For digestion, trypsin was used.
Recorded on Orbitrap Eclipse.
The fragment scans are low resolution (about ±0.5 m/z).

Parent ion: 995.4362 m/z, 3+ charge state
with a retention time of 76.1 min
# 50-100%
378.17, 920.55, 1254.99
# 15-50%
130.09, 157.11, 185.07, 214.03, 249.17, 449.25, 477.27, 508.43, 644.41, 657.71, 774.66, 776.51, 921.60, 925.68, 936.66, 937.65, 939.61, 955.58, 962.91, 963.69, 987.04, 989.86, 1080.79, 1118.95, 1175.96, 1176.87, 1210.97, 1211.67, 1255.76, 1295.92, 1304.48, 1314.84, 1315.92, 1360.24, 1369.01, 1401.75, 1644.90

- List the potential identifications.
  TM(ox)EVSANQEEADDFSPHC(cam)PSIDTFLK
ID confidence: very strong
Alternatives: none

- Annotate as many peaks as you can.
  b2 249.17
b3 378.17
a4 449.25
b4 477.27
y4 508.43
y8 920.55
y8 M+1 921.60
y16(2+) 925.68
y19(2+) 1118.95
y20(2+) 1175.96
y21(2+) 1210.97
y22(2+) 1254.99
y23(2+) 1304.48
y11 1314.84
y11 M+1 1315.92
y24(2+) 1369.01
y12 1401.75

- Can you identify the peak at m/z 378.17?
  Assignment for m/z 378.17: b3, i.e. the first 3 residues (TME), charge 1+.